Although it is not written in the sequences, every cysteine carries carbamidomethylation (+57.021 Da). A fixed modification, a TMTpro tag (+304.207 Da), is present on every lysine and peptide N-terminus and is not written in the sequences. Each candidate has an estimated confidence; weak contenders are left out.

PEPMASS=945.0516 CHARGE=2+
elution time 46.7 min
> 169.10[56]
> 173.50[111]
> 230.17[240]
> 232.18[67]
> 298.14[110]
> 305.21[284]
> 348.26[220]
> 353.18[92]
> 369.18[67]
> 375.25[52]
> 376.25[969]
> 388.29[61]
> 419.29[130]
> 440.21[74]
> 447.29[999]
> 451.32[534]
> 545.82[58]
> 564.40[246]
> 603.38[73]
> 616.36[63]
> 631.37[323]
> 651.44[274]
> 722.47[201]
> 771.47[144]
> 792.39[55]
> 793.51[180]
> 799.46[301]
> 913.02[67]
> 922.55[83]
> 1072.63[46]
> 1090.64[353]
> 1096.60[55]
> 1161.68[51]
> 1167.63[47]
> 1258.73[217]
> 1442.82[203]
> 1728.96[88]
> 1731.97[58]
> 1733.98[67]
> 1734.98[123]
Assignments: y(1) +K (451.32) | y(2) +L (564.40) | y(3) +S (651.44) | y(4) +A (722.47) | y(5) +A (793.51) | y(6) +E (922.55) | y(8) +PA (1090.64) | y(8)++ (545.82) | y(9) +A (1161.68) | y(10) +P (1258.73) | y(12) +PS (1442.82) | b(1) +A (376.25) | b(2) +A (447.29) | b(4) +PS (631.37) | b(6) +PA (799.46) | b(9) +PAE (1096.60) | b(10) +A (1167.63) | y(8)-H2O (1072.63) | a(1) (348.26) | a(2) (419.29) | a(4) (603.38) | a(6) (771.47) | internal-AP (169.10) | internal-PAE (298.14) | internal-APSP (353.18) | internal-APAE (369.18) | internal-PAEAA (440.21) | cleaved tag (305.21)
What it could be:
1) AAPSPAPAEAASLK: confident, 99%
Molecular formula: C72[13C]14H143N17[15N]4O25
Precursor error: -1.5 ppm
Explained intensity: 86%
Bonds covered: 11 of 13
Taxon: Rattus norvegicus

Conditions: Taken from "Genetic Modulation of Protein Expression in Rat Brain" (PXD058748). Species sampled: Rattus norvegicus. Recorded for this sample: material: whole brain. Protein cleavage by trypsin. Fragment spectra were generated by HCD and measured on Orbitrap Fusion.